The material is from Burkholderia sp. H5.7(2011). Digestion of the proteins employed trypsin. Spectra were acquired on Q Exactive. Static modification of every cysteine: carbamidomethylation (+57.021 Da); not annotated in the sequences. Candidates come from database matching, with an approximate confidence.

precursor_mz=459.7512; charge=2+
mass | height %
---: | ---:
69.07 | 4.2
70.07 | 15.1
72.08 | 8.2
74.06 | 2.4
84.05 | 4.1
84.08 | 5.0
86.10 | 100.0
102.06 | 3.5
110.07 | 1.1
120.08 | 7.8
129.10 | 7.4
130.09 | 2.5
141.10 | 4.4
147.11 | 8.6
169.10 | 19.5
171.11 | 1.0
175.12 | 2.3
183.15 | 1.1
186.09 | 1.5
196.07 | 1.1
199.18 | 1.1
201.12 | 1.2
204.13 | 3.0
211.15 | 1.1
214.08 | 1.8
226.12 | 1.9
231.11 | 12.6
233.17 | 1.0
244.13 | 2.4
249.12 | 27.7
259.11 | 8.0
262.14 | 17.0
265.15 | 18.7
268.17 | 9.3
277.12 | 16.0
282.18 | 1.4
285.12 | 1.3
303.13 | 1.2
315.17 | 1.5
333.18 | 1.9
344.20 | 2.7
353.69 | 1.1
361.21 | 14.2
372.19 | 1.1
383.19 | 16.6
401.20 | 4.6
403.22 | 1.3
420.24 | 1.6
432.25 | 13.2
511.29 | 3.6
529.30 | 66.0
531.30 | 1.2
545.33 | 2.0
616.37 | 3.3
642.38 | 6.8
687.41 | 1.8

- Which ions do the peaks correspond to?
  147.11 = y1+ +K; 262.14 = y2+ +D; 361.21 = y3+ +V; 432.25 = y4+ +A; 529.30 = y5+ +P; 265.15 = y5++; 642.38 = y6+ +I; 277.12 = b2+ +EF; 129.10 = y1-H2O+; 130.09 = y1-NH3+; 244.13 = y2-H2O+; 511.29 = y5-H2O+; 259.11 = b2-H2O+; 372.19 = b3-H2O+; 102.06 = a1+; 249.12 = a2+; 141.10 = int(PA-CO); 169.10 = int(PA); 171.11 = int(AV); 183.15 = int(IP-CO); 211.15 = int(IP); 268.17 = int(PAV); 282.18 = int(IPA); 383.19 = int(PAVD); 70.07 = P immonium; 72.08 = V immonium; 84.05 = E-H2O immonium; 84.08 = K-NH3 immonium; 86.10 = L/I immonium; 120.08 = F immonium

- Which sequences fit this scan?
  EFIPAVDK [0.99]

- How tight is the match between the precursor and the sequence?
  The calculated value is m/z 459.7502, and the resulting error is +2.2 ppm.